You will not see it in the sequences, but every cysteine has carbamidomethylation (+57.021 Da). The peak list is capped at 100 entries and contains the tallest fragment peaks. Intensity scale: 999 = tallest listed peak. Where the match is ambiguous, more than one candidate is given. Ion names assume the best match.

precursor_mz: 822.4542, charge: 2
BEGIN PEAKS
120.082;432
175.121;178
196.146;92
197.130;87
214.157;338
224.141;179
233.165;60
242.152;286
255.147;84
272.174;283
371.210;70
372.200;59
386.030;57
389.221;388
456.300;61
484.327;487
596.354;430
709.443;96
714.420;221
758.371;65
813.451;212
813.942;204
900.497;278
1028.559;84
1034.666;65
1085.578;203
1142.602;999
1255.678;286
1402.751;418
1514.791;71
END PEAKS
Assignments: y1 175.121; y4 484.327; y6 714.420; y7 900.497; y8 1028.559; y9 1085.578; y10 1142.602; y11 1255.678; y12 1402.751; b2 242.152; b3 389.221; b2-18 224.141; b3-18 371.210; b3-17 372.200; a2 214.157; prec-18(2+) 813.451; prec-17(2+) 813.942; int. PV 197.130; imm F 120.082
Best candidate: QLFIGGQWTEPVLR
Estimated confidence: very high
Formula: C77H118N20O20
Calculated monoisotopic mass: 1642.8831 Da
Matched intensity: 80%
Bond coverage: 9 of 13
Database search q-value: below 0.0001
Protein: Aminoaldehyde dehydrogenase ALDH10A9, peroxisomal (ALDH10A9, Q9STS1)
Protein positions: 9-22

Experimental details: The origin of the sample is Arabidopsis thaliana. Sample details: strain: Col-0; genotype: wild type; material: seedlings (cotyledons); treatment: lincomycin; time: 6 days after sowing; extract: soluble protein fraction. The peptides come from proteins digested with trypsin. What were the spectra measured on? Q Exactive.